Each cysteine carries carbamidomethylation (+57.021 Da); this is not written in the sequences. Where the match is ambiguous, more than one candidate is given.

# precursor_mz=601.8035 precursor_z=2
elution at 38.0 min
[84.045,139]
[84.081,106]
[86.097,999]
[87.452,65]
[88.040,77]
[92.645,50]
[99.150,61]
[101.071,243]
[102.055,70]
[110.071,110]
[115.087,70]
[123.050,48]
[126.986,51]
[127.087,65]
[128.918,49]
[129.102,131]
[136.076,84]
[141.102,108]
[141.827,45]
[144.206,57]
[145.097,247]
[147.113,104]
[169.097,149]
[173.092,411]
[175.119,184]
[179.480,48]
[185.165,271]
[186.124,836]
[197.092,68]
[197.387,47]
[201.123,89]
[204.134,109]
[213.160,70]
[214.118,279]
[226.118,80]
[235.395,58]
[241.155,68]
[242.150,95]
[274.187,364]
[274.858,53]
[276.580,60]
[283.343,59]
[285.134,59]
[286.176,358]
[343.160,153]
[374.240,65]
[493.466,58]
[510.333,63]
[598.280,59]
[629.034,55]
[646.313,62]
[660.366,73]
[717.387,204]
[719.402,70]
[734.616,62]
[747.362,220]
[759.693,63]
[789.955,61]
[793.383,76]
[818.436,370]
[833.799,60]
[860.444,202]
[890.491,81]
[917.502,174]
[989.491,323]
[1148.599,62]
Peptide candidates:
* NVELTQEDVR (99%)
Monoisotopic mass: 1201.5939 Da
Mass error: -1.2 ppm
Explained intensity: 45%
Backbone bonds with an ion: 6 of 9
Protein match: U5 small nuclear ribonucleoprotein 200 kDa helicase (snrnp200, A0A8C4EB94)
Position in protein: 636-645
Organism: Dicentrarchus labrax
Neutral mass: 1201.592 Da
Order not fixed by the main ion series: N1-V2, Q6-D8
Explained peaks: immonium L/I = 86.097 | a2 = 186.124 | y2 = 274.187 | y8 = 989.491 | b2 = 214.118 | immonium Q = 101.071 | y6 = 747.362 | y7 = 860.444 | y1 = 175.119 | b3 = 343.160 | immonium E-H2O = 84.045 | immonium D = 88.040 | immonium E = 102.055 | b2-NH3 = 197.092 | y5 = 646.313
Looks chimeric with: TAIVTGANTGIGK, charge 2, m/z 601.84; its peaks: y1 = 147.113 | b2 = 173.092 | y2 = 204.134 | b3 = 286.176 | y4 = 374.240 | y7 = 660.366 | y8 = 717.387 | y9 = 818.436 | y10 = 917.502

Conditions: organism=Dicentrarchus labrax. Recorded for this sample: material: liver; time: 85 days of feeding. Digestion enzyme: trypsin. The instrument used was Q Exactive.